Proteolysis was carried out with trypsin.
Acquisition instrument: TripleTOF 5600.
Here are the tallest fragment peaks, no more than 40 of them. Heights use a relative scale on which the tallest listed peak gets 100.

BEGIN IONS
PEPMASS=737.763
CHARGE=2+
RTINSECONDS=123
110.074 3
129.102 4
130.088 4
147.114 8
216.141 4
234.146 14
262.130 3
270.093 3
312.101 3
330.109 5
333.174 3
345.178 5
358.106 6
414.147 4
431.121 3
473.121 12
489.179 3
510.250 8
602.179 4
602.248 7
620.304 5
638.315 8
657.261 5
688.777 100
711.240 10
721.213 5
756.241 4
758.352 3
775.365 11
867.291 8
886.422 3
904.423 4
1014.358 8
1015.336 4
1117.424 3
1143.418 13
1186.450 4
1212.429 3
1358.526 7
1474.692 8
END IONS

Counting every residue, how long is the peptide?
11 residues in total.

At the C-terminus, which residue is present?
K, that is, lysine.

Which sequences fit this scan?
[Acetyl]-MS[Phospho]DDEHQFESK [secure]

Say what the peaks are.
110.07 imm H; 129.10 y1-H2O; 130.09 y1-NH3; 147.11 y1; 234.15 y2; 345.18 y3-H2O; 358.11 b3-H3PO4; 510.25 y4; 602.18 b5-H3PO4; 602.25 y10-H3PO4(2+); 620.30 y5-H2O; 638.32 y5; 688.78 precursor-H3PO4(2+); 758.35 y6-NH3; 775.37 y6; 867.29 b7-H3PO4; 886.42 y7-H2O; 904.42 y7; 1014.36 b8-H3PO4; 1117.42 y9-NH3; 1143.42 b9-H3PO4

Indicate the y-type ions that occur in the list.
y1, y2, y4, y5, y6 and y7.